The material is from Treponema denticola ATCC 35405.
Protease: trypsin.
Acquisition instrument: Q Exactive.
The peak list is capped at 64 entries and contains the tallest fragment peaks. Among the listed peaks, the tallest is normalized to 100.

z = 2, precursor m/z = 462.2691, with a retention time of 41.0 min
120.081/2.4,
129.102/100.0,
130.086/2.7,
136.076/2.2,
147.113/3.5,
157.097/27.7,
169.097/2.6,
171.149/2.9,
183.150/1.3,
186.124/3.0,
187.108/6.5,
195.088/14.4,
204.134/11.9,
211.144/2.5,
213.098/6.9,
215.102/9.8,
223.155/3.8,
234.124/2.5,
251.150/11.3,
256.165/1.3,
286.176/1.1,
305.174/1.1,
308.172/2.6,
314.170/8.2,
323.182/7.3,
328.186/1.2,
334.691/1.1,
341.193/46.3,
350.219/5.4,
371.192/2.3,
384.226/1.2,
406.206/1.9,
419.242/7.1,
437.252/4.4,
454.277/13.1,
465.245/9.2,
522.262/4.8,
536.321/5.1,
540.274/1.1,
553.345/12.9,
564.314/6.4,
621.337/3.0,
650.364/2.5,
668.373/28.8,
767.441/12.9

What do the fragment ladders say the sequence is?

Precursor record: m/z 462.2691 | charge 2+ | neutral mass 922.524 Da.

Reading the y ions from the C-terminus, with water plus a proton (19.018) as the start:
y1 147.113: +128.095 = K
y2 204.134: +57.021 = G
y3 341.193: +137.059 = H
y4 454.277: +113.084 = L/I
y5 553.345: +99.068 = V
y6 668.373: +115.028 = D
y7 767.441: +99.068 = V
The gap from the last y ion to the whole peptide (MH+) is 156.09, which corresponds to a gap, perhaps R, or G + V

The b ladder begins at 1.007 (a proton) and is read from the N-terminus:
b 157.097: +156.090 = a gap, perhaps R, or G + V
b 256.165: +99.068 = V
b 371.192: +115.027 = D

Putting the steps together: [gap 156.090]VDVLHGK. This is not a full sequence. L is written for L/I.

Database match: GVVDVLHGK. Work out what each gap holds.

156.090: GV, 156.090 by calculation
The whole peptide comes to 922.524 Da, against 922.524 measured.

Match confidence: 0.99
Fragment ions:
147.11 y1
204.13 y2
341.19 y3
454.28 y4
553.35 y5
668.37 y6
334.69 y6^2
767.44 y7
384.23 y7^2
157.10 b2
256.17 b3
371.19 b4
130.09 y1-NH3
186.12 y2-H2O
187.11 y2-NH3
323.18 y3-H2O
437.25 y4-NH3
536.32 y5-NH3
650.36 y6-H2O
129.10 a2
195.09 int HG
215.10 int VD
223.16 int LH-CO
251.15 int LH
308.17 int LHG
314.17 int VVD
328.19 int DVL
350.22 int VLH
465.25 int DVLH